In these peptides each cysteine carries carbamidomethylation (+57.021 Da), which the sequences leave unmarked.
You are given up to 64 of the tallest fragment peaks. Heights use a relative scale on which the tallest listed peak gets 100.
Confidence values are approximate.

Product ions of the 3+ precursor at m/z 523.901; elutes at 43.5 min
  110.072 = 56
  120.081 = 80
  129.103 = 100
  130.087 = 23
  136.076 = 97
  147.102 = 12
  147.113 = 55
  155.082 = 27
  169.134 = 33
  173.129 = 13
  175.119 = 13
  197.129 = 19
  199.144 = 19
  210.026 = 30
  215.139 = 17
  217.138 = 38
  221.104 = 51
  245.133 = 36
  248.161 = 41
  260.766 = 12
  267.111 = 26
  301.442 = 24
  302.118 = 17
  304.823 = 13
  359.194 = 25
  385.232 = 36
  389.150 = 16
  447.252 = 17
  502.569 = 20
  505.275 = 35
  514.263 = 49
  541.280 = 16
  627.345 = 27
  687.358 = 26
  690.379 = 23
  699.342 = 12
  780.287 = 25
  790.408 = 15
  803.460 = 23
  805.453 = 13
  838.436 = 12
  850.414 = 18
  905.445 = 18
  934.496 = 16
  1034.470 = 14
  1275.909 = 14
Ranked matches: {"PGM[Oxidation]SFEDYIHETK": 0.95}
Modifications: oxidation on M3 | Elemental formula: C69H100N16O24S | Monoisotopic mass: 1568.6817 Da | Bond coverage: 10 of 12 | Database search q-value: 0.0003 | From protein: Mucin-5B (muc2.1, A0AC58IXE6) | Location: 1437-1449 | Order not fixed by the main ion series: P1-G2, H10-E11
Peaks accounted for: y(1)-H2O = 129.103, imm. Y = 136.076, imm. F = 120.081, imm. H = 110.072, y(1) = 147.113, y(4) = 514.263, y(2) = 248.161, y(5) = 627.345, b(2) = 155.082, internal HE = 267.111, b(7) = 780.287, y(3)-H2O = 359.194, y(1)-NH3 = 130.087, parent-CH4SO³⁺ = 502.569, y(7) = 905.445, b(3) = 302.118, b(4) = 389.150, y(6) = 790.408, y(8) = 1034.470

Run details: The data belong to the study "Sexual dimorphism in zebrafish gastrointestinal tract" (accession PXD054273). This one is from Danio rerio. The sample: material: gastrointestinal tract. The protein sample was treated with trypsin for digestion. Instrument: Q Exactive HF (fragmentation by HCD).